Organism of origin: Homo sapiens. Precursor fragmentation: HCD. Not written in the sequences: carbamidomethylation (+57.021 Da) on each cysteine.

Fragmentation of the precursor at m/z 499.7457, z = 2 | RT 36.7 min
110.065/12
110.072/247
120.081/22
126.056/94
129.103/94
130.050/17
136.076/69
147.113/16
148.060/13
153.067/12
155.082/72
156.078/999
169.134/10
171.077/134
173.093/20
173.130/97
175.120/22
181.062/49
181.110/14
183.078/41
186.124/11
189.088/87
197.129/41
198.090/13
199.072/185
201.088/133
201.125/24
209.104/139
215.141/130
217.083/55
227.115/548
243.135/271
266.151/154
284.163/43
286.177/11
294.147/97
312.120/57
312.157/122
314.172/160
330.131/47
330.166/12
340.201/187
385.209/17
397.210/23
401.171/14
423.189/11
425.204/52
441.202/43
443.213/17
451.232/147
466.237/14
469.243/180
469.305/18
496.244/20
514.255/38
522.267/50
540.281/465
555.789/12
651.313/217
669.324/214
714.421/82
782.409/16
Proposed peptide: ESLEAEIAH
P(correct): 0.99
Chemical formula: C42H67N11O17; Monoisotopic mass: 997.4716 Da; Share of listed intensity explained: 79%; Backbone bonds with an ion: 7 of 8; Taxon: Homo sapiens; Precursor neutral mass: 997.477 Da; Residues the ladder does not order: E1-S2
Assignments:
156.078	y1
227.115	y2
540.281	y5
243.135	internal LE
110.072	imm(H)
651.313	y6-H2O
669.324	y6
340.201	y3
199.072	b2-H2O
469.243	y4
314.172	internal LEA
451.232	y4-H2O
209.104	y2-H2O
201.088	internal EA
215.141	internal LE-CO
312.157	b3-H2O
173.130	internal SL-CO
189.088	a2
312.120	internal EAE-H2O
217.083	b2
522.267	y5-H2O
330.131	internal EAE
441.202	b4-H2O
183.078	internal EA-H2O
201.125	internal SL
173.093	internal EA-CO
385.209	internal AEIA
443.213	internal LEAE
782.409	y7
330.166	b3